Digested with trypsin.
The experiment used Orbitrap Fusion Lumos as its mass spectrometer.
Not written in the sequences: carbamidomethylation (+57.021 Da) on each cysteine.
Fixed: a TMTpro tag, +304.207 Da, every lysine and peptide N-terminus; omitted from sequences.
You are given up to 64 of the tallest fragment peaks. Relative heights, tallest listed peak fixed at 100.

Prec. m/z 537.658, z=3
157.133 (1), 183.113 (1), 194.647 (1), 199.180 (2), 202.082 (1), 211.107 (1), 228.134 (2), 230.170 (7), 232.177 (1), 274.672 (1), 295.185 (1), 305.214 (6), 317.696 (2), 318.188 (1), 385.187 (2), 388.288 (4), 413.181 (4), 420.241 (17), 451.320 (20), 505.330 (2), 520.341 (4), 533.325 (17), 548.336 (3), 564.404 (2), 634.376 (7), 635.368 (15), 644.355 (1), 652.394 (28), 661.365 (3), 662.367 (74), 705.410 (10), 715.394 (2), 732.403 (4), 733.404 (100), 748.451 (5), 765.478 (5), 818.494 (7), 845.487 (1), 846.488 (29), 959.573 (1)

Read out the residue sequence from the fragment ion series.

For precursor m/z 537.658 and charge 3+: neutral mass 1609.952 Da.

y series, read from the C-terminus, beginning at water plus a proton (19.018):
y1 451.320: +432.302 = K(+304.21)
y3 652.394: +201.074 = perhaps N + S (order unknown)
y4 765.478: +113.084 = L/I
Subtract the last y ion from the whole peptide (MH+): 845.48 = unidentified residues

Starting from a proton (1.007), the b series reads from the N-terminus:
b1 420.241: +419.234 = D with the terminal +304.21
b2 533.325: +113.084 = L/I
b3 662.367: +129.042 = E
b4 733.404: +71.037 = A
b5 846.488: +113.084 = L/I
b6 959.573: +113.085 = L/I
What is left from the last b ion to MH+ less water: 633.38 = unidentified residues

Sequence with mass gaps: DLEALL[201.074 Da]K. I and L are not distinguished.

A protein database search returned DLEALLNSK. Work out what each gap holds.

NS accounts for the 201.074 gap (calc. 201.075).
Calculated mass 1609.954 Da; observed 1609.952 Da.

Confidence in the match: 99%
Fragment annotation:
451.320 → y1
652.394 → y3
765.478 → y4
420.241 → b1
533.325 → b2
662.367 → b3
733.404 → b4
846.488 → b5
959.573 → b6
520.341 → y2-H2O
635.368 → y3-NH3
317.696 → y3-H2O++
318.188 → y3-NH3++
748.451 → y4-NH3
644.355 → b3-H2O
715.394 → b4-H2O
505.330 → a2
634.376 → a3
705.410 → a4
818.494 → a5
202.082 → int. NS
228.134 → int. LN
305.214 → intact tag